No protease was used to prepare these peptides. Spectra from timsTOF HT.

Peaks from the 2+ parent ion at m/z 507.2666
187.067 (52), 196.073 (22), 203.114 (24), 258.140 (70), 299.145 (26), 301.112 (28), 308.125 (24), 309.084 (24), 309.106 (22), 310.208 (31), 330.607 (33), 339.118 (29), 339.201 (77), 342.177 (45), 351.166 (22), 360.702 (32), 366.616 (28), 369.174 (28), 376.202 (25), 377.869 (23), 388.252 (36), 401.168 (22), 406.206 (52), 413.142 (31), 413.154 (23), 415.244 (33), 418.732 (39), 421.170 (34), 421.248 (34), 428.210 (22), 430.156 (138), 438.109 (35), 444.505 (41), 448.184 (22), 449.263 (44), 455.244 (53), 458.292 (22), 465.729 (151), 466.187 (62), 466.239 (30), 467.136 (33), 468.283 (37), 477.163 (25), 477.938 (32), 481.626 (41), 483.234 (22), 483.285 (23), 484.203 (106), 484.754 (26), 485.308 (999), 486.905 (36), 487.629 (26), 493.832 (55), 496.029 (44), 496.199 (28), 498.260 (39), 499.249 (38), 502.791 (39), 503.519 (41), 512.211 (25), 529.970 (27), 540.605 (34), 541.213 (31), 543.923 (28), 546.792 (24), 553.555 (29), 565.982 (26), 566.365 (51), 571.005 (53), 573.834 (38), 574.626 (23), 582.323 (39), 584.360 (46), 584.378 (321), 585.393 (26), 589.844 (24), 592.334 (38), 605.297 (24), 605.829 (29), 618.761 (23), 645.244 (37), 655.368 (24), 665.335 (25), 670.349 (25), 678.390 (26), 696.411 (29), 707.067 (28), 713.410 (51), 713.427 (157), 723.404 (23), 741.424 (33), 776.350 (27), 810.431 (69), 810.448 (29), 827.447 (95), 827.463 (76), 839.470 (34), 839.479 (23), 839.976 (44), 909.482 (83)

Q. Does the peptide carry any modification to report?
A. None.

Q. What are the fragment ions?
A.
| m/z | ion |
|---|---|
| 388.252 | y(3) +IQK |
| 485.308 | y(4) +P |
| 584.378 | y(5) +V |
| 713.427 | y(6) +E |
| 827.463 | y(7) +N |
| 301.112 | b(3) +DAN |
| 430.156 | b(4) +E |
| 468.283 | y(4)-NH3 |
| 810.431 | y(7)-NH3 |
| 498.260 | precursor-H2O^2 |
| 339.201 | internal PIQ |

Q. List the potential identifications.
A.
- DANEVPIQK - almost certain, 99%

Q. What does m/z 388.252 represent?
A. The peak at m/z 388.252 is the ion y(3), which here means the last 3 residues (IQK), charge 1+.

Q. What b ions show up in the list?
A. b3 and b4.

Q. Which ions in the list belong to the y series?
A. y3, y4, y5, y6 and y7.

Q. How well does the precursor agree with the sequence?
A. Calculated m/z 507.2667 implies an error of -0.3 ppm.